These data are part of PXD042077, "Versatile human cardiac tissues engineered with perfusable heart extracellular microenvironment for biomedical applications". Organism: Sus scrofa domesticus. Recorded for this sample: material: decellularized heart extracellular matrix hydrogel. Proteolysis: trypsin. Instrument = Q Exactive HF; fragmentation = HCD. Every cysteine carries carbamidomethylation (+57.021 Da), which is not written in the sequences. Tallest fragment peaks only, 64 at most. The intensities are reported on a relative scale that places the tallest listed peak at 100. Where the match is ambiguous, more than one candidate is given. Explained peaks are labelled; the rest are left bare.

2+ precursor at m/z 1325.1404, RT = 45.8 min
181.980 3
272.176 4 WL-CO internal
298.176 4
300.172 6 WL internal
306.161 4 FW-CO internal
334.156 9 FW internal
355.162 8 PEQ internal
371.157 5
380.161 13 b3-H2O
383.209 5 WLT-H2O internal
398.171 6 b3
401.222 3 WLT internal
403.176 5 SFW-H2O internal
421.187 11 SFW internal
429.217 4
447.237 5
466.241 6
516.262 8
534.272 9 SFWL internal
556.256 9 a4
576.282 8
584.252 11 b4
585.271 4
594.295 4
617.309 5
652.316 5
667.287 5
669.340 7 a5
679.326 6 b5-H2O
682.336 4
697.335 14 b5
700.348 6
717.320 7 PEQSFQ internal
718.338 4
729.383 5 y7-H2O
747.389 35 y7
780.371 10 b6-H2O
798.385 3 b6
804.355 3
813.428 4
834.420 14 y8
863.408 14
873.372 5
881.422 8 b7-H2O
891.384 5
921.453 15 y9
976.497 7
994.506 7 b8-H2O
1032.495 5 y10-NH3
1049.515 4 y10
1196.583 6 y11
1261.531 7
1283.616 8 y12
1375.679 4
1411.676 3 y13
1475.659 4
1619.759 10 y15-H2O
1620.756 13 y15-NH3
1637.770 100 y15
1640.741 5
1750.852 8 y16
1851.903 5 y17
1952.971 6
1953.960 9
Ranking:
- YSFWLTTIPEQSFQSSP(+15.99)SADTLK, 70%